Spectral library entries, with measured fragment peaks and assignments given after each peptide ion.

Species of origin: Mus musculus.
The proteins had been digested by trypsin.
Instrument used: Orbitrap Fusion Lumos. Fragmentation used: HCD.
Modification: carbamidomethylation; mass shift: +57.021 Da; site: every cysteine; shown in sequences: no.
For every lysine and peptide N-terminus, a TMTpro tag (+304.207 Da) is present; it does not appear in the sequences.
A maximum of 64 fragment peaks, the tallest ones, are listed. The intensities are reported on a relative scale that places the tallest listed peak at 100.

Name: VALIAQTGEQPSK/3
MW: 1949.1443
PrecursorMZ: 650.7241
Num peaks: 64
101.071 6 Q immonium
102.055 2 E immonium
159.077 6 internal TG
185.092 2 internal PS
187.071 8 internal GE
200.103 8 internal AQ
209.092 2
212.103 4 internal QT-H2O
213.087 2
230.114 3 internal QT
230.170 5
240.098 5 internal EQ-H2O
258.109 4 internal EQ
269.680 4 y2²⁺
270.108 2 internal TGE-H2O
283.140 4 internal AQT-H2O
284.124 2
288.119 8 internal TGE
294.706 2
297.120 2 internal GEQ-H2O
301.151 2 internal AQT
305.146 2
305.215 5 intact tag
315.130 3 internal GEQ
318.206 15 y3²⁺
323.225 2
351.248 13
373.230 10 y4-H2O²⁺
376.288 3 a1
386.767 9
388.288 4
398.167 3
404.283 15 b1
416.178 5 internal QTGE
451.320 21 y1
469.205 2
475.321 22 b2
492.315 4
501.320 4
520.343 2 y2-H2O
520.826 3
538.353 27 y2
548.337 3
560.410 4 a3
587.402 3
588.405 73 b3
617.395 3 y3-H2O
634.404 5
635.406 100 y3
673.495 4 a4
700.487 2
701.489 62 b4
745.454 4 y4-H2O
746.438 11 y4-NH3
763.465 4 y4
772.526 37 b5
789.553 5
872.593 2 a6
900.585 15 b6
932.503 2 y6-NH3
949.529 4 y6
1001.632 3 b7
1050.578 2 y7
1187.697 4 b9
Posterior probability: 0.99